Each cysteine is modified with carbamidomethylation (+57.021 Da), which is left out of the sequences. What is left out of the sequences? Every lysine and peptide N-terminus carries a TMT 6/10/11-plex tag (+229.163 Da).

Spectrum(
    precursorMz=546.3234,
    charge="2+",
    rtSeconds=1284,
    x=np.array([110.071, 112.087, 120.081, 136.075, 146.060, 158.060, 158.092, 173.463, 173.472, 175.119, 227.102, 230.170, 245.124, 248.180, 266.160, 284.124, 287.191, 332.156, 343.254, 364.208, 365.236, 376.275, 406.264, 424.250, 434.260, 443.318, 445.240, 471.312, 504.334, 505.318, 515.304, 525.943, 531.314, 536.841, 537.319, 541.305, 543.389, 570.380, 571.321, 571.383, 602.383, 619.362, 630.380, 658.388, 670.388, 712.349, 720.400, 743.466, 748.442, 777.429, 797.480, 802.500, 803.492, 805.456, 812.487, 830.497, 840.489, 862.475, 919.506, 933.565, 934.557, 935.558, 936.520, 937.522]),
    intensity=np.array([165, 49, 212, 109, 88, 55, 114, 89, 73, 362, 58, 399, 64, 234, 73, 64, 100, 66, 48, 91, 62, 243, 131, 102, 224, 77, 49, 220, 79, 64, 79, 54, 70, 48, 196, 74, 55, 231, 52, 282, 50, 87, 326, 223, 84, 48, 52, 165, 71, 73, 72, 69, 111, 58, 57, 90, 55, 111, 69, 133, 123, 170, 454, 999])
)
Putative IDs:
#1 GFPVLSSR - confident, 99%
Modified residues: only the fixed ones | Elemental formula: C47[13C]4H83N12[15N]O13 | Calculated monoisotopic mass: 1090.6338 Da | Precursor error: -1.4 ppm | Intensity explained: 36% | Bond coverage: 7 of 7 | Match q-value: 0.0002 | Species: Chaetomium thermophilum | Measured neutral mass: 1090.632 Da | Order not fixed by the main ion series: none
Identified fragments: immonium R-NH3 at 112.087, immonium F at 120.081, y1-NH3 at 158.092, y1 at 175.119, cleaved tag at 230.170, y2-NH3 at 245.124, b1 at 287.191, y3-NH3 at 332.156, a2 at 406.264, b2 at 434.260, y4-NH3 at 445.240, b3 at 531.314, precursor-H2O++ at 537.319, a4 at 602.383, b4 at 630.380, y6 at 658.388, b5 at 743.466, a6 at 802.500, y7 at 805.456, b6-H2O at 812.487, b6 at 830.497

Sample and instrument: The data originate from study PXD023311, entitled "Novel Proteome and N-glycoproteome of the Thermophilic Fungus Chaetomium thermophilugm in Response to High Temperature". Sampled organism(s): Thermochaetoides thermophila. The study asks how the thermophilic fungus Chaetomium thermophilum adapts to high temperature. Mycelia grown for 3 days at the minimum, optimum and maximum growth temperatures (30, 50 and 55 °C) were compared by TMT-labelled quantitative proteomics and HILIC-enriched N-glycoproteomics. Conditions of this sample: strain: CGMCC 3.17990; material: mycelium; medium: CCM medium; time: 3 days growth; temperature: 30, 50 and 55 °C mixed in one TMT set; fraction: 15. Peptides were produced with trypsin as the protease. Fragment spectra were generated by HCD and measured on Q Exactive Plus.